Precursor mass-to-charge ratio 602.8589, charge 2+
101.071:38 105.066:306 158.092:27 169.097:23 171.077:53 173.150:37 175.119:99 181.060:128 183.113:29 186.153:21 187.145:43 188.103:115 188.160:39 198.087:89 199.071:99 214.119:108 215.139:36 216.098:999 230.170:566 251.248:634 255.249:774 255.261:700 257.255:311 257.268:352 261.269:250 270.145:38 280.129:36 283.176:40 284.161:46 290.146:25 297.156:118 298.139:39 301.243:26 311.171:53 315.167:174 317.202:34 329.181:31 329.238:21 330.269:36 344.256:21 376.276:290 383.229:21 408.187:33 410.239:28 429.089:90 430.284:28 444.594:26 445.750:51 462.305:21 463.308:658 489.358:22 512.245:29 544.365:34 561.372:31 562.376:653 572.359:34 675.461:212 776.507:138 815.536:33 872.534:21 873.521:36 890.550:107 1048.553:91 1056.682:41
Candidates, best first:
* SQVNTIVSK[+229.1629]	99%
Modifications: a TMT 6/10/11-plex tag on K9
Monoisotopic mass: 1203.7026 Da
Cleavages seen: 7 of 8
Protein: Zgc:110843 (A0A3Q2DCZ6)
Protein positions: 45-53
Organism: Cyprinodon variegatus
Observed mass: 1203.703 Da
Residues whose order the peaks leave open: S1-Q2
Fragment matches:
101.071 38 Q immonium
105.066 306 ?
158.092 27 ?
169.097 23 ?
171.077 53 ?
173.150 37 ?
175.119 99 ?
181.060 128 ?
183.113 29 ?
186.153 21 ?
187.145 43 internal TI-CO
188.103 115 a2
188.160 39 ?
198.087 89 b2-H2O
199.071 99 b2-NH3
214.119 108 internal VN
215.139 36 internal TI
216.098 999 b2
230.170 566 cleaved tag
251.248 634 ?
255.249 774 ?
255.261 700 ?
257.255 311 ?
257.268 352 ?
261.269 250 ?
270.145 38 ?
280.129 36 ?
283.176 40 ?
284.161 46 ?
290.146 25 ?
297.156 118 b3-H2O
298.139 39 b3-NH3
301.243 26 ?
311.171 53 internal NTI-H2O
315.167 174 b3
317.202 34 ?
329.181 31 internal NTI
329.238 21 ?
330.269 36 ?
344.256 21 ?
376.276 290 y1
383.229 21 ?
408.187 33 ?
410.239 28 ?
429.089 90 ?
430.284 28 ?
444.594 26 ?
445.750 51 ?
462.305 21 ?
463.308 658 y2
489.358 22 ?
512.245 29 b5-H2O
544.365 34 y3-H2O
561.372 31 ?
562.376 653 y3
572.359 34 ?
675.461 212 y4
776.507 138 y5
815.536 33 ?
872.534 21 y6-H2O
873.521 36 y6-NH3
890.550 107 y6
1048.553 91 ?
1056.682 41 ?

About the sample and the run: In terms of species, the sample is from Cyprinodon variegatus. Sample conditions: run type: fraction series; material: liver; sex: male; TMT mix: 5 ethinyl estradiol 100 ng/L pools and 5 solvent control (DMSO) pools; time: 7 days exposure. Proteolysis was carried out with trypsin. What were the spectra measured on? LTQ Orbitrap Elite.